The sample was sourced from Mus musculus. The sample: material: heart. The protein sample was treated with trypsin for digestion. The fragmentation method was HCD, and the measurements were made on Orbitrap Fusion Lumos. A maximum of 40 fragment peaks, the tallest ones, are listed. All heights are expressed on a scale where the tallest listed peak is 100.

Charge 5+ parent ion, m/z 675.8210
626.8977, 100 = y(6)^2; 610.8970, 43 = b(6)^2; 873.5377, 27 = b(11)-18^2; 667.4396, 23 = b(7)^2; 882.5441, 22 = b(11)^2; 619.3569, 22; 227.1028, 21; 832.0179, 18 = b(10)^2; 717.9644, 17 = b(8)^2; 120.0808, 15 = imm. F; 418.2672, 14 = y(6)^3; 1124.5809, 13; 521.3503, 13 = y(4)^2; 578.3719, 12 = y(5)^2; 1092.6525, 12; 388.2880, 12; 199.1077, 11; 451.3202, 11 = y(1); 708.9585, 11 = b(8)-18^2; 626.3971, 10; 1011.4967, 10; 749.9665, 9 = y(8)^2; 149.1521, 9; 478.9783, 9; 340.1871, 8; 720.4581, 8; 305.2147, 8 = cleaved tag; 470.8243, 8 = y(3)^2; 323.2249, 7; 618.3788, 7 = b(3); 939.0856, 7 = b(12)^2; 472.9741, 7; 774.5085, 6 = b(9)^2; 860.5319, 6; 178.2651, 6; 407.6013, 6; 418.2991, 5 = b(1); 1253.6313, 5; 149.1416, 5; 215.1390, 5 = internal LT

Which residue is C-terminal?
Lysine, symbol K.

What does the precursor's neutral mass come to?
(m/z − 1.00728) × 5 = 3374.069 Da.

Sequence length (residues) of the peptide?
20 residues long.

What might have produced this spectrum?
(+304.21)-LAEGLK(+304.21)LTLDTIFVPNTGK(+304.21)K(+304.21) (99%)